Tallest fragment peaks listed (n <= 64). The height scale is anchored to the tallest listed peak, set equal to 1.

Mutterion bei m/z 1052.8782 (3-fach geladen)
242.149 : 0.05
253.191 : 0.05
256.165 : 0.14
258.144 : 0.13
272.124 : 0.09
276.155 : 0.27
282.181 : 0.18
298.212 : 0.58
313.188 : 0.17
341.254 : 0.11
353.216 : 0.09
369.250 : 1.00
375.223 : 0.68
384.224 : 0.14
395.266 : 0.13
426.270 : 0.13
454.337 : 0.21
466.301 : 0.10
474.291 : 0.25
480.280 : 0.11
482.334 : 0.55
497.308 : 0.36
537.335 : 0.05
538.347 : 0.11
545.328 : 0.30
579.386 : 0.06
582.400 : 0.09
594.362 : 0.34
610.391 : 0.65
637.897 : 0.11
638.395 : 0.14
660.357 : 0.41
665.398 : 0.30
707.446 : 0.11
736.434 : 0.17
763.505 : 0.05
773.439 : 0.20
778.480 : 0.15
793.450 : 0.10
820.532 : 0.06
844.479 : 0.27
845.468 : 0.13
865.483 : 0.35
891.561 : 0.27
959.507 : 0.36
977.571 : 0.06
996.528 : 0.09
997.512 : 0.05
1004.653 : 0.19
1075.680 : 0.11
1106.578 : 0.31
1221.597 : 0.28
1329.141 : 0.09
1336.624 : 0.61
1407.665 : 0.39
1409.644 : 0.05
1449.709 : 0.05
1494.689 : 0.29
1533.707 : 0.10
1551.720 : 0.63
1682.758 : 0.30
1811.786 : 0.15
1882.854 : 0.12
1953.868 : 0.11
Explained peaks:
276.16: y2
375.22: y3
474.29: y4
545.33: y5
660.36: y6
773.44: y7
844.48: y8
959.51: y9
1106.58: y10
1221.60: y11
1336.62: y12
1407.67: y13
1494.69: y14
1551.72: y15
1682.76: y16
1811.79: y17
1882.85: y18
1953.87: y19
298.21: b3
369.25: b4
482.33: b5
610.39: b6
707.45: b7
778.48: b8
891.56: b9
1004.65: b10
1075.68: b11
258.14: y2-H2O
1533.71: y15-H2O
1329.14: y26-H2O++
341.25: a4
454.34: a5
582.40: a6
242.15: int(LQ)
272.12: int(AAE)
282.18: int(PAL)
313.19: int(ALQ)
384.22: int(IAQA)
395.27: int(PALI)
426.27: int(IALQ)
466.30: int(PALIA)
594.36: int(PALIAQ)
Proposed peptide: ALIALQPALIAQAAEMGSADDFDALDAVVEK
Confidence: secure, 99%
Modifications: none | Elemental formula: C139H226N34O47S | Share of listed intensity explained: 81% | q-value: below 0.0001 | Protein match: Transcriptional regulator, GntR family (Pden_3206, A1B6Z3) | Species: Paracoccus denitrificans | Observed mass: 3155.613 Da

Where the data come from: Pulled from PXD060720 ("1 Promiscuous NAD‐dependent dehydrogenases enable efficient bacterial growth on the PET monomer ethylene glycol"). The sample originates from Paracoccus denitrificans SD1. Experimental condition: material: cells. Proteins were cut into peptides with trypsin. Note that the data were acquired on Orbitrap Exploris 480 with HCD fragmentation.